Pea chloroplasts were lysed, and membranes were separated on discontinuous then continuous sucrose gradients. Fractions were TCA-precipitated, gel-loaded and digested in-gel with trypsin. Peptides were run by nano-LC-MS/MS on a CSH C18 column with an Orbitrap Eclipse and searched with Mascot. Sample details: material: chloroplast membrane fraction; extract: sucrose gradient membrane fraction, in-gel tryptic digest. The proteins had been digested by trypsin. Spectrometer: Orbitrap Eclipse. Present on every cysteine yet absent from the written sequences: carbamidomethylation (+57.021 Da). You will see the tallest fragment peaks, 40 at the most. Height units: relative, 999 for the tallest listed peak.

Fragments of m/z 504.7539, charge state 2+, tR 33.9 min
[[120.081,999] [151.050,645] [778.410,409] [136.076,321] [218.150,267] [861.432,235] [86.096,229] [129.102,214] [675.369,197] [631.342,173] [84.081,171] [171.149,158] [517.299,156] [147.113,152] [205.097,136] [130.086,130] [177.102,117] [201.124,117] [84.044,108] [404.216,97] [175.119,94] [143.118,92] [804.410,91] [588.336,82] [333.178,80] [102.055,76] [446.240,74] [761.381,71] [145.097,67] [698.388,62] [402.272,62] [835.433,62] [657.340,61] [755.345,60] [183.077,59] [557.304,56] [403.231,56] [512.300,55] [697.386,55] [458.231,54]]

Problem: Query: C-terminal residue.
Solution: Lysine (K)

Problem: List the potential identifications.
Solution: FGQ[+0.9840]SALADAK (near certain, 99%)

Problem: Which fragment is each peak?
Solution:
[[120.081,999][Imm-F] [151.050,645][?] [778.410,409][?] [136.076,321][?] [218.150,267][y_2] [861.432,235][y_9] [86.096,229][Imm-L/I] [129.102,214][y_1-18] [675.369,197][y_7] [631.342,173][?] [84.081,171][Imm-K-17] [171.149,158][?] [517.299,156][y_5] [147.113,152][y_1] [205.097,136][b_2] [130.086,130][y_1-17] [177.102,117][a_2] [201.124,117][y_2-17] [84.044,108][?] [404.216,97][y_4] [175.119,94][?] [143.118,92][?] [804.410,91][y_8] [588.336,82][y_6] [333.178,80][y_3] [102.055,76][?] [446.240,74][?] [761.381,71][?] [145.097,67][?] [698.388,62][?] [402.272,62][?] [835.433,62][?] [657.340,61][?] [755.345,60][?] [183.077,59][?] [557.304,56][?] [403.231,56][?] [512.300,55][?] [697.386,55][?] [458.231,54][?]]

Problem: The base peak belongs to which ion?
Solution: Ion Imm-F is the peak at m/z 120.081: the immonium ion of phenylalanine.

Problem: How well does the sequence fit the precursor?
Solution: Theoretical m/z = 504.7535, thus error = +0.9 ppm.

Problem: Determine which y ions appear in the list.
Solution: y1, y2, y3, y4, y5, y6, y7, y8 and y9.